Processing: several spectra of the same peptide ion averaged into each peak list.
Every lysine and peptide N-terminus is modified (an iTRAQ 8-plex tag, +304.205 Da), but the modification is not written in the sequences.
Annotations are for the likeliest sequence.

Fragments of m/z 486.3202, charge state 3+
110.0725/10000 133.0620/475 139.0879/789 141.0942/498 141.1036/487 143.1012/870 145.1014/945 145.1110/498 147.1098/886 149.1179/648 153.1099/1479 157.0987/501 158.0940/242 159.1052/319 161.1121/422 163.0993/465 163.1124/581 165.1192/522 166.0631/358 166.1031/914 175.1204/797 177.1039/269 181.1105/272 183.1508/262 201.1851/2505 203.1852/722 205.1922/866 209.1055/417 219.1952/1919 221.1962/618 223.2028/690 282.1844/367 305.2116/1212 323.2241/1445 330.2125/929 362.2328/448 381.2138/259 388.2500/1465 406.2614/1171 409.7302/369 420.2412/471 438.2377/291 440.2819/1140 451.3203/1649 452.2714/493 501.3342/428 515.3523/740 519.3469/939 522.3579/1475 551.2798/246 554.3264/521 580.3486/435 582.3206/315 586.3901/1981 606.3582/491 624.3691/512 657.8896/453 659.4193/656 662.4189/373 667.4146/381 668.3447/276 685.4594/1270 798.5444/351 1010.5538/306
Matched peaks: immonium H at 110.07, tag ion at 305.21, y3^2 at 330.21, y1 at 451.32, b2 at 515.35, y2 at 522.36, b3 at 586.39, y3 at 659.42, b4 at 685.46, b5 at 798.54
Peptide candidates: {"PLAVIHAK": "very strong, 99%"}
Modified residues: only the fixed ones | Share of listed intensity explained: 37% | Bonds covered: 6 of 7

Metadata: Sampled organism(s): Escherichia coli. The spectra were recorded with HCD fragmentation.